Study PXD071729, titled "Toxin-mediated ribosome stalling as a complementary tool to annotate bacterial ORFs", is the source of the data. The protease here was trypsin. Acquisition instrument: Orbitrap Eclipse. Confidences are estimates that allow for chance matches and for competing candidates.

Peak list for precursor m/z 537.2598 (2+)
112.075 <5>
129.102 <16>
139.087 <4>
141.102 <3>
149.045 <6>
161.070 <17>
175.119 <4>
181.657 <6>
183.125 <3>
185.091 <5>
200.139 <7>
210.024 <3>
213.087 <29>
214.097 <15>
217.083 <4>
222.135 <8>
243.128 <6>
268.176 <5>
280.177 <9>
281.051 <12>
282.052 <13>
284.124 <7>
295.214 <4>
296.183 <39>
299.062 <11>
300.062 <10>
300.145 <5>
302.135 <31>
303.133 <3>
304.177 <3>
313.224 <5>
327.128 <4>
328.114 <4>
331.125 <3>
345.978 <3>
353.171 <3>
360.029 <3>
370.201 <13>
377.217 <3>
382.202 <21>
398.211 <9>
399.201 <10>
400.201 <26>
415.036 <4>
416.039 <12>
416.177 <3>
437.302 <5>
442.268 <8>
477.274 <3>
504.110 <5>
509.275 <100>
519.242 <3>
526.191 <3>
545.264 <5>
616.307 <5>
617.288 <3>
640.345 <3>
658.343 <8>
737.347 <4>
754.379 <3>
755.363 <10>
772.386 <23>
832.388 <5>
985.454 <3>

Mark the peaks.
b2 (200.139), y3-H2O (284.124), b3-H2O (295.214), y3 (302.135), b3 (313.224), y4 (416.177), b4 (442.268), b6 (658.343), b7-H2O (754.379), b7-NH3 (755.363), b7 (772.386), y9-NH3 (985.454)

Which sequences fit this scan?
  AKIESENPDA (prob. 99%)

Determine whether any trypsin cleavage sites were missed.
1, located after K2.

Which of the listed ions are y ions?
y3 and y4.